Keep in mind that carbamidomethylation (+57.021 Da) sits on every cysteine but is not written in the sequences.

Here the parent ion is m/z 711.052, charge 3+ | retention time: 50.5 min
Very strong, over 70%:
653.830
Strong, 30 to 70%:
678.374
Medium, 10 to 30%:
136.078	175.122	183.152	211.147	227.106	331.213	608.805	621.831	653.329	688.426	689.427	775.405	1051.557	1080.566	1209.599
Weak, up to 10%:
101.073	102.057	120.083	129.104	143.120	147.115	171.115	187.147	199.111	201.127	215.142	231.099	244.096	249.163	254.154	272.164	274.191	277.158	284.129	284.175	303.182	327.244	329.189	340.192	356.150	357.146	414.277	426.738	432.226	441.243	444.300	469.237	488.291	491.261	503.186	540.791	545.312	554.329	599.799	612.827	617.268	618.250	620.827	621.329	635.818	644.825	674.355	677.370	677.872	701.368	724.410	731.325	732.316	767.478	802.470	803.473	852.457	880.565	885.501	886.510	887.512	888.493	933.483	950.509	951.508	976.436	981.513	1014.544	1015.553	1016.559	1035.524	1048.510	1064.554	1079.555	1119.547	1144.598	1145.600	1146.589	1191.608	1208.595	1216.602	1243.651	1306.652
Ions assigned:
ion	m/z
imm Q	101.073
imm E	102.057
imm Y	136.078
y(1)	175.122
a(2)	201.127
y(2)	303.182
b(7)^2+	426.738
y(3)	432.226
b(8)^2+	491.261
b(9)^2+	540.791
y(4)	545.312
y(5)	674.355
b(6)	724.410
y(6)	775.405
y(7)	888.493
b(8)	981.513
y(8)	1051.557
b(10)	1243.651
Sequences that fit:
  IDRPIEQEVYLTELEQR [0.99]
Chemical formula: C93H151N25O32
Share of listed intensity explained: 18%
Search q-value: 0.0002
Residues whose order the peaks leave open: I1-E6

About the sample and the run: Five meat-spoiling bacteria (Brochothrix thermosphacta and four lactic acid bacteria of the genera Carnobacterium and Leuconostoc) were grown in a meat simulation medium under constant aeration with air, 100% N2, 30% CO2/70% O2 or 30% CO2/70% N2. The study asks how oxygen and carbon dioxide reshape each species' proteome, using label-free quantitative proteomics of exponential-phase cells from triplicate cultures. Experimental condition: material: bacterial cells; medium: meat simulation medium; time: exponential growth phase. The sample was digested using trypsin. The instrument in this experiment was Q Exactive HF-X; ions were fragmented by HCD.